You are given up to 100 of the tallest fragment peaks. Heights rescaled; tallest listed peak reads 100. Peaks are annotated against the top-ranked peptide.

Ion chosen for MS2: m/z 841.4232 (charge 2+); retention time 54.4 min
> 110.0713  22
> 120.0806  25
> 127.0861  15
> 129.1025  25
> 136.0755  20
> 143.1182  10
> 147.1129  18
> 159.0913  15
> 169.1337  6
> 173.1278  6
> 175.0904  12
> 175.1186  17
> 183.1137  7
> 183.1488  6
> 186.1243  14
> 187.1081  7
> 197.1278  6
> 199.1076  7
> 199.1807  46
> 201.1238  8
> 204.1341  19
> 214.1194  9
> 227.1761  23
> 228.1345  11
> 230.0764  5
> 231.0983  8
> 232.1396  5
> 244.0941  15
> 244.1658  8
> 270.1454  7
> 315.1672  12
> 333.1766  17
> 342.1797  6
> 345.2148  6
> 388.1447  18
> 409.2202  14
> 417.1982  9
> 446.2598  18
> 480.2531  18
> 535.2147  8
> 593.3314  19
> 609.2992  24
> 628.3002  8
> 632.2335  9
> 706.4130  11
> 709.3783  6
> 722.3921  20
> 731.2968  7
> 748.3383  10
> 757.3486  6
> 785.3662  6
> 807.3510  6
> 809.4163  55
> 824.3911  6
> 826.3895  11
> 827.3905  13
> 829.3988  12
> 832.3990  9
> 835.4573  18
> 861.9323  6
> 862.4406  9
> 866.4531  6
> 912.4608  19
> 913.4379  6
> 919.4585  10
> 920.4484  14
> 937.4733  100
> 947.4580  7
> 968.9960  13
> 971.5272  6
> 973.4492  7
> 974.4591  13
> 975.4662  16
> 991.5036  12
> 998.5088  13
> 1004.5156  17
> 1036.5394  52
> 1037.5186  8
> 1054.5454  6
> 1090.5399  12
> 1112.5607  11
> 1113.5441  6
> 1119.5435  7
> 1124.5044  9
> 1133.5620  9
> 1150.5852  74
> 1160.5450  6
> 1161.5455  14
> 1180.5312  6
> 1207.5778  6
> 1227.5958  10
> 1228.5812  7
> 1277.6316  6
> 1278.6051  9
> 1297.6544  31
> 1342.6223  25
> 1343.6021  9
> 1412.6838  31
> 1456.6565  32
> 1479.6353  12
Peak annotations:
y1	147.11
y2	204.13
y3	333.18
y4	446.26
y5	593.33
y6	706.41
y7	835.46
y8	998.51
y9	1112.56
b2	227.18
y1-H2O	129.10
y2-H2O	186.12
y2-NH3	187.11
y3-H2O	315.17
a2	199.18
imm. F	120.08
imm. Y	136.08
Candidate peptides:
#1 ILNDNNYELFIEGK (confident)
Precursor error: -2.4 ppm
Explained intensity: 22%
Backbone bonds with an ion: 10 of 13
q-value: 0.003
Peptide ends: one end was not made by the enzyme

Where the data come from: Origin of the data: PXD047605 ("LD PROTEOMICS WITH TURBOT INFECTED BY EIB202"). The sample was sourced from Scophthalmus maximus. Conditions of this sample: material: liver lipid droplets; time: 48 hours post-injection; treatment: PBS injection (control). Enzyme: trypsin. Tandem mass spectra were obtained on Q Exactive HF by means of HCD fragmentation.